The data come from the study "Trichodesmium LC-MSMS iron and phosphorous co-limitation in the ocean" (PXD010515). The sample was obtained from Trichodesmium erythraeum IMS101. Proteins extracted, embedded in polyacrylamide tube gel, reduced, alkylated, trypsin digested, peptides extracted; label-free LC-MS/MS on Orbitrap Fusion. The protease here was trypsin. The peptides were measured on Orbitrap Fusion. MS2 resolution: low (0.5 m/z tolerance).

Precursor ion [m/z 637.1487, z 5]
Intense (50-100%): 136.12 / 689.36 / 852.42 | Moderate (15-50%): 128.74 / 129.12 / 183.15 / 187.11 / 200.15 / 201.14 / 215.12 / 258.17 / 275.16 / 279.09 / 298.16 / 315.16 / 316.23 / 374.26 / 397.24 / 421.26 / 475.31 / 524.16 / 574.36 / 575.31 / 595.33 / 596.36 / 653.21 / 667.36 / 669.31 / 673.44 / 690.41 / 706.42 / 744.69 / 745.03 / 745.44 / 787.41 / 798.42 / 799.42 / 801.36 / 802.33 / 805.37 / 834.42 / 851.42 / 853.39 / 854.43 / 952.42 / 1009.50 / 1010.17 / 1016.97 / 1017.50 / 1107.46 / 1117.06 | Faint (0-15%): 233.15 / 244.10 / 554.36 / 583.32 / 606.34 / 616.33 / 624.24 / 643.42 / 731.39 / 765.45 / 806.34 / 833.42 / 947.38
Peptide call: AKDGALLEGIHFKPPLISEVDVYDVTVQK
Probability correct: 0.99
Calculated mass: 3180.7071 Da | Mass error: +0.0 ppm | Intensity explained: 45% | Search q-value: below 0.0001 | Protein match: SPFH domain, Band 7 family protein (Tery_1873, Q114E5) | Residues: 45-73 | Taxon: Trichodesmium erythraeum | Residues whose order the peaks leave open: A1-K2, G4-L7, G9-E19, V20-V22, Q28-K29
Fragment ions:
mz,ion
136.12,immonium Y
689.36,y6
852.42,y7
129.12,y1-18
475.31,y4
275.16,y2
574.36,y5
690.41,y6+i
258.17,y2-17
1009.50,b19^2
669.31,b7
183.15,b2-17
200.15,b2
315.16,b3
853.39,y7+i
374.26,y3
798.42,b8
834.42,y7-18
298.16,b3-17
583.32,y10^2